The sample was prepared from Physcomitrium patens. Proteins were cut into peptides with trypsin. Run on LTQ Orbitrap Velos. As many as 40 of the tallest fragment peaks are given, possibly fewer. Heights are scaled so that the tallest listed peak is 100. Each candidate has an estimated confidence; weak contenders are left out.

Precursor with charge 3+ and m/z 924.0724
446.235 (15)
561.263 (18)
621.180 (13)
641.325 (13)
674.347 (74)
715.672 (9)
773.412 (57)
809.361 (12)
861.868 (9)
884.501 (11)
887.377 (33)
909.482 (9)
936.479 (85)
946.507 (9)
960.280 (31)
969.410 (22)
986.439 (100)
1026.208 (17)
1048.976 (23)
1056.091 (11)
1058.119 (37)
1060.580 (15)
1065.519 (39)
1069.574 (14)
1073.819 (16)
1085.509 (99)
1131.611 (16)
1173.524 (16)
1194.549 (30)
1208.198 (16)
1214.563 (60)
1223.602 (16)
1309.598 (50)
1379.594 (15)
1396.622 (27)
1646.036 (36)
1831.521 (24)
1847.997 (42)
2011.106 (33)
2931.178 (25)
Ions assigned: 446.235 = y4, 561.263 = y5, 674.347 = y6, 773.412 = y7, 887.377 = b9, 936.479 = y8, 969.410 = b10-NH3, 986.439 = b10, 1065.519 = y9, 1085.509 = b11, 1194.549 = y10, 1214.563 = b12, 1309.598 = y11, 1379.594 = y12-NH3, 1396.622 = y12
Proposed sequence: LDGETGAENVVEC(cam)SDEEYVLDAAER (99%)
Mods: carbamidomethylation on C13 | Error: +1.1 ppm | Intensity explained: 61% | Bond coverage: 13 of 24 | Measured neutral mass: 2769.195 Da | Specificity: one end was not made by the enzyme